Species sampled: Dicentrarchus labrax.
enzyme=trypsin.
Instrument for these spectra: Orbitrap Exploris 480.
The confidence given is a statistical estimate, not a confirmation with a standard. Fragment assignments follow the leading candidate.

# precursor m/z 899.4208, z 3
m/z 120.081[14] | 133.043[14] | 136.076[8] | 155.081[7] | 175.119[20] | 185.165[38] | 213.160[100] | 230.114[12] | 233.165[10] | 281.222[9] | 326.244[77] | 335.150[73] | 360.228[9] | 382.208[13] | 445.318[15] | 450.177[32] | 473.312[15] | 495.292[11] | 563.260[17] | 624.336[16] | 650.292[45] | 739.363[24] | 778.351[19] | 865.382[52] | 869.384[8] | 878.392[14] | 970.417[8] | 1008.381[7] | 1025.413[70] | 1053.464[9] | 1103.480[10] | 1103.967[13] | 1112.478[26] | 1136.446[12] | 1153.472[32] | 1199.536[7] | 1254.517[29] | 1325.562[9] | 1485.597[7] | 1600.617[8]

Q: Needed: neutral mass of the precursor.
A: Mass (neutral) 2695.241 Da, computed as (m/z − 1.00728) × 3.

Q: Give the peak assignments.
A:
imm F 120.081
imm C(cam) 133.043
int(PG) 155.081
y1 175.119
a2 185.165
b2 213.160
int(TQ) 230.114
b3 326.244
y2 335.150
int(PGLN) 382.208
a4 445.318
y3 450.177
b4 473.312
int(PGLNL) 495.292
y4 563.260
int(PGLNLE) 624.336
y5 650.292
y6 778.351
y7 865.382
y8-NH3 1008.381
y8 1025.413
y19-NH3^2 1103.967
y19^2 1112.478
y9-NH3 1136.446
y9 1153.472
y10 1254.517
y11 1325.562
y12 1485.597
y13 1600.617

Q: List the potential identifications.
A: VLLFPGLNLEDC[Carbamidomethyl]ATQC[Carbamidomethyl]SQSLDC[Carbamidomethyl]R, 99%

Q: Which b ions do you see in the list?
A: b2, b3 and b4.

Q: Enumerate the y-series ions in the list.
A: y1, y2, y3, y4, y5, y6, y7, y8, y9, y10, y11, y12, y13 and y19.

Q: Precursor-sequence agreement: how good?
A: Taking 899.4207 as the calculated m/z, the error equals +0.1 ppm.